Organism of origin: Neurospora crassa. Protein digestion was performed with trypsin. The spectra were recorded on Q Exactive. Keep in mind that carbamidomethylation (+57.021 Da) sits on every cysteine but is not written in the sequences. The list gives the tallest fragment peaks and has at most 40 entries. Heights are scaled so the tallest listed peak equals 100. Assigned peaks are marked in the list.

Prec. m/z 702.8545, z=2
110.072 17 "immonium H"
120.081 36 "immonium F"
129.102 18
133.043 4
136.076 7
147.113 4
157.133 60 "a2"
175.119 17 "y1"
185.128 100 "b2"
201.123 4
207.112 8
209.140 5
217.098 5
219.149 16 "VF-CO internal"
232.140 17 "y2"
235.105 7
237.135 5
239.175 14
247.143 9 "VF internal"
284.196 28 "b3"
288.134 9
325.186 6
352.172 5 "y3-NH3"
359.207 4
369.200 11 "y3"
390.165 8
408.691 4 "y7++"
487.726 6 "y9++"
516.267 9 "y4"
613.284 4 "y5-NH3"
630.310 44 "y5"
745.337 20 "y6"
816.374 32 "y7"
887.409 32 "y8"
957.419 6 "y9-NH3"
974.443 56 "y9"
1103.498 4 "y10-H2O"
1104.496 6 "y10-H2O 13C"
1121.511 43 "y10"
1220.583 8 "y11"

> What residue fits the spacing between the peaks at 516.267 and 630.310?
Observed difference: 114.043. Matching residue: asparagine (N). Residue mass: 114.043.

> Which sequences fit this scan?
ALVFSAADNFHGR, very strong

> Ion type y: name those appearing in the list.
y1, y2, y3, y4, y5, y6, y7, y8, y9, y10 and y11.